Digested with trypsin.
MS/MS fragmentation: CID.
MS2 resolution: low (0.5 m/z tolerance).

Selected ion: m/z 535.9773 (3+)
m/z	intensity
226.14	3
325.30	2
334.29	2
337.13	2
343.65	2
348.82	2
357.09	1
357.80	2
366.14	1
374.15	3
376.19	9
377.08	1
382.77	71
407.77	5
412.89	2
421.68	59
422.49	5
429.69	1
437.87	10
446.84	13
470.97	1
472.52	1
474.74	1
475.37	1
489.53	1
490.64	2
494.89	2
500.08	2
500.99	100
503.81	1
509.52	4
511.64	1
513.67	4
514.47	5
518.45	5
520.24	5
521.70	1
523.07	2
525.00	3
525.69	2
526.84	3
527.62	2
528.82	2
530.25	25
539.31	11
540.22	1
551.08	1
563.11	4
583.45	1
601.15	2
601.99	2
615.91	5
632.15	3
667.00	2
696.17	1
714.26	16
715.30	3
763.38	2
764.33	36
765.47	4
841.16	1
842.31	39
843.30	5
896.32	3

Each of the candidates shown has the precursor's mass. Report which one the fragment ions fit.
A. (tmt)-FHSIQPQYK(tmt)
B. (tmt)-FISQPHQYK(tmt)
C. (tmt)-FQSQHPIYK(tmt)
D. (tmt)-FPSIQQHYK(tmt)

A = (tmt)-FHSIQPQYK(tmt). The b and y ions that match come to 14 for A, 7 for B, 6 for C and 6 for D.

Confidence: secure, 99%
Peak assignments:
| m/z | ion |
|---|---|
| 334.29 | y3^2+ |
| 357.80 | b4^2+ |
| 376.19 | y1 |
| 382.77 | y4^2+ |
| 421.68 | b5^2+ |
| 446.84 | y5^2+ |
| 530.25 | p-H2O^3+ |
| 539.31 | y2 |
| 540.22 | y2 M+1 |
| 601.15 | b3 |
| 714.26 | b4 |
| 715.30 | b4 M+1 |
| 764.33 | y4 |
| 765.47 | y4 M+1 |
| 842.31 | b5 |
| 843.30 | b5 M+1 |